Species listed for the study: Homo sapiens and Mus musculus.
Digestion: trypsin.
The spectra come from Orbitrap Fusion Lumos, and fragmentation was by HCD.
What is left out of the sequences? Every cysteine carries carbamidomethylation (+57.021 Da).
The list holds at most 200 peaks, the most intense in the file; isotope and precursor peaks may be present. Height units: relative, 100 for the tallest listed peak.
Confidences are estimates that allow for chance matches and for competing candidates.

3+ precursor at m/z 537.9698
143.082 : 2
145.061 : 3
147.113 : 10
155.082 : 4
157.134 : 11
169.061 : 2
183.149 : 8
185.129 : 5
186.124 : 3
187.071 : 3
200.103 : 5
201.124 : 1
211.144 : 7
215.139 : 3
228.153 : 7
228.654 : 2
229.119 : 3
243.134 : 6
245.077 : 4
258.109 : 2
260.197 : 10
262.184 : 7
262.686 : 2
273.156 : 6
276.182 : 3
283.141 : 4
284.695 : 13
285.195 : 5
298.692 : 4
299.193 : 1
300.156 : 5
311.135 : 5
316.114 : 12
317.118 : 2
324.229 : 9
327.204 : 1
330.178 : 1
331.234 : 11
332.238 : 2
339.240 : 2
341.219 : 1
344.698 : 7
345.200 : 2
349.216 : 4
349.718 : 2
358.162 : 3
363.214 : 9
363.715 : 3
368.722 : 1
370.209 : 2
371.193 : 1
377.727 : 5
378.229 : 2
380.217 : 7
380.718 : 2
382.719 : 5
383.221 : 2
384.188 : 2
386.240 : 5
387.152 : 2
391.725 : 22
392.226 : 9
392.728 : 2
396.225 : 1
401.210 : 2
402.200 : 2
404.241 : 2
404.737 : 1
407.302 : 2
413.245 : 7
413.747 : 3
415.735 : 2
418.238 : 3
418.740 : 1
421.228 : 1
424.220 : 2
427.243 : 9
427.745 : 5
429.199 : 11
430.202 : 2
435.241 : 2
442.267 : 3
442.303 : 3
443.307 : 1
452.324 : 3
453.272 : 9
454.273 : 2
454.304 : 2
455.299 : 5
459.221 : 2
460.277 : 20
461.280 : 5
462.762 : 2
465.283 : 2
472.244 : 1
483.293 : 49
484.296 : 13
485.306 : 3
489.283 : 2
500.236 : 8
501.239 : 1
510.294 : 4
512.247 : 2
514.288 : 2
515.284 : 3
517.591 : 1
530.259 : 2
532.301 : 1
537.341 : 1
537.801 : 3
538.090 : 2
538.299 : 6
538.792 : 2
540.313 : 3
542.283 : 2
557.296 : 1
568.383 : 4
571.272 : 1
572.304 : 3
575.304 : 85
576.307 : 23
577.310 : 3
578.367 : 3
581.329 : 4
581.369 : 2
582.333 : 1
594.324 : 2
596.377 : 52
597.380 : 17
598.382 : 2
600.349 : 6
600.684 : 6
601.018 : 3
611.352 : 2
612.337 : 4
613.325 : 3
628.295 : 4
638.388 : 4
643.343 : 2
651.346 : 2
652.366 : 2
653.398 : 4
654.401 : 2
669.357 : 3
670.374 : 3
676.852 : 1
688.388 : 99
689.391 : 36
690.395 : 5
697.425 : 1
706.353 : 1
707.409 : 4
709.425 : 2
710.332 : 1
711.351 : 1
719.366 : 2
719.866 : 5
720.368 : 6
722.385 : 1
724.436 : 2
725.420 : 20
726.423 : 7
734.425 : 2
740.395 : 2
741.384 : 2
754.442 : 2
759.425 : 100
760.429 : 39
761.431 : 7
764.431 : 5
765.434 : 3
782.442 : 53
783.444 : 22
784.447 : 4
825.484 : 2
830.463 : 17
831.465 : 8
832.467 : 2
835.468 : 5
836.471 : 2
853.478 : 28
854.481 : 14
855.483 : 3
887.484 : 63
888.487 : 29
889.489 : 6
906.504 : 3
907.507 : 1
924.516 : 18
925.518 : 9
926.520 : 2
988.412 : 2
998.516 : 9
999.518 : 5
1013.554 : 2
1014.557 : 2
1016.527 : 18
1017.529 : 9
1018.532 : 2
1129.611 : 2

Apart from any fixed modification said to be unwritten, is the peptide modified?
The answer is no.

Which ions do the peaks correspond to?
[(143.082, "int AA"), (145.061, "b2"), (147.113, "y1"), (157.134, "int AL-28"), (169.061, "int EG-18"), (183.149, "int PI-28"), (185.129, "int AL"), (186.124, "int GK"), (187.071, "int EG"), (200.103, "int GAA"), (201.124, "int LD-28"), (211.144, "int PI"), (215.139, "int LE-28"), (229.119, "int LD"), (243.134, "int LE"), (245.077, "int DE"), (258.109, "int EGA"), (260.197, "y2"), (273.156, "b3"), (298.692, "b6(2+)"), (299.193, "b6(2+) iso1"), (300.156, "int LEG"), (316.114, "int DEA"), (317.118, "int DEA iso1"), (324.229, "int PIL"), (331.234, "y3"), (332.238, "y3 iso1"), (339.240, "int KPI"), (344.698, "y6(2+)"), (345.200, "y6(2+) iso1"), (358.162, "int LDE"), (363.214, "b7(2+)"), (363.715, "b7(2+) iso1"), (370.209, "b4"), (371.193, "int LEGA"), (380.217, "y7(2+)"), (380.718, "y7(2+) iso1"), (382.719, "b8-18(2+)"), (383.221, "b8-18(2+) iso1"), (391.725, "b8(2+)"), (392.226, "b8(2+) iso1"), (392.728, "b8(2+) iso2"), (415.735, "y8(2+)"), (418.238, "b9-18(2+)"), (418.740, "b9-18(2+) iso1"), (427.243, "b9(2+)"), (427.745, "b9(2+) iso1"), (429.199, "int ALDE"), (430.202, "int ALDE iso1"), (435.241, "y9-18(2+)"), (442.267, "y4-18"), (452.324, "int KPIL"), (453.272, "int PILE"), (454.273, "int PILE iso1"), (455.299, "a5"), (460.277, "y4"), (461.280, "y4 iso1"), (462.762, "b10(2+)"), (465.283, "b5-18"), (483.293, "b5"), (484.296, "b5 iso1"), (510.294, "b11-18(2+)"), (557.296, "y5-18"), (568.383, "a6"), (575.304, "y5"), (576.307, "y5 iso1"), (577.310, "y5 iso2"), (578.367, "b6-18"), (581.329, "int PILEGA"), (582.333, "int PILEGA iso1"), (596.377, "b6"), (597.380, "b6 iso1"), (598.382, "b6 iso2"), (670.374, "y13(2+)"), (676.852, "b14(2+)"), (688.388, "y6"), (689.391, "y6 iso1"), (690.395, "y6 iso2"), (697.425, "a7"), (707.409, "b7-18"), (725.420, "b7"), (726.423, "b7 iso1"), (734.425, "y14(2+)"), (754.442, "a8"), (759.425, "y7"), (760.429, "y7 iso1"), (761.431, "y7 iso2"), (764.431, "b8-18"), (765.434, "b8-18 iso1"), (782.442, "b8"), (783.444, "b8 iso1"), (784.447, "b8 iso2"), (825.484, "a9"), (830.463, "y8"), (831.465, "y8 iso1"), (832.467, "y8 iso2"), (835.468, "b9-18"), (836.471, "b9-18 iso1"), (853.478, "b9"), (854.481, "b9 iso1"), (855.483, "b9 iso2"), (887.484, "y9"), (888.487, "y9 iso1"), (889.489, "y9 iso2"), (906.504, "b10-18"), (907.507, "b10-18 iso1"), (924.516, "b10"), (925.518, "b10 iso1"), (926.520, "b10 iso2"), (998.516, "y10-18"), (999.518, "y10-18 iso1"), (1016.527, "y10"), (1017.529, "y10 iso1"), (1018.532, "y10 iso2"), (1129.611, "y11")]

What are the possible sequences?
#1 SGKPILEGAALDEALK: 0.99

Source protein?
HAUS augmin-like complex subunit 3 (HAUS3, Q68CZ6, Homo sapiens), residues 67 to 82.

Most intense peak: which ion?
The peak at m/z 759.425 belongs to y7, i.e. the last 7 residues (ALDEALK), charge 1+.